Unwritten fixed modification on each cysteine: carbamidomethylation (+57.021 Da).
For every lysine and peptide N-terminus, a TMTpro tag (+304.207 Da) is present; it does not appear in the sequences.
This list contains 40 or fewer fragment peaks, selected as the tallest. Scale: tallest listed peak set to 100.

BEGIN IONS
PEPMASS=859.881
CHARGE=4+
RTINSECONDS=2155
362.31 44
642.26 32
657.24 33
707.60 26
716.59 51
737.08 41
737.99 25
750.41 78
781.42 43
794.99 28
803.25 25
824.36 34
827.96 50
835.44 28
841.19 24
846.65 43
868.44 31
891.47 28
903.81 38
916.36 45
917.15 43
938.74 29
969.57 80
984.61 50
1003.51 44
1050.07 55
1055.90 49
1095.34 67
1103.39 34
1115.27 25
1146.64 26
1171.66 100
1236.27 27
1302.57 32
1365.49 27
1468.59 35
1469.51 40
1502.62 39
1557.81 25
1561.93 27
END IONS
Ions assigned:
- 716.59: y13 2+
- 916.36: y17 2+
- 657.24: y18 3+
- 1171.66: y21 2+
- 1236.27: y22 2+
- 824.36: y22 3+
- 1365.49: y25 2+
- 1502.62: y28 2+
- 835.44: b6
- 1095.34: b8
- 1468.59: b11
- 803.25: b12 2+
- 903.81: b14 2+
- 938.74: b15 2+
- 1003.51: b16 2+
- 1469.51: b25 2+
- 1055.90: b27 3+
- 707.60: b4 or y13-H2O 2+
Peptide matches:
#1 EDSAGAMEDEEHEAAEGEQESATTEARPR: 0.90
Mods: only the fixed ones; Formula: C130[13C]7H215N39[15N]2O60S; Monoisotopic mass: 3435.4929 Da; Explained intensity: 46%; Cleavages seen: 12 of 28; Species: Mus musculus; Observed mass: 3435.495 Da; Stretches of unproven order: D2-A4, G5-A6, D9-E11, E13-A14, G17-E25, A26-R27, P28-R29

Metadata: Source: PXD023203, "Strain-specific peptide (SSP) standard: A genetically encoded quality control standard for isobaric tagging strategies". Organism: Mus musculus. Digestion protease: trypsin. Run on Orbitrap Eclipse, fragmented with CID. Expect fragment mass errors of up to 0.5 m/z.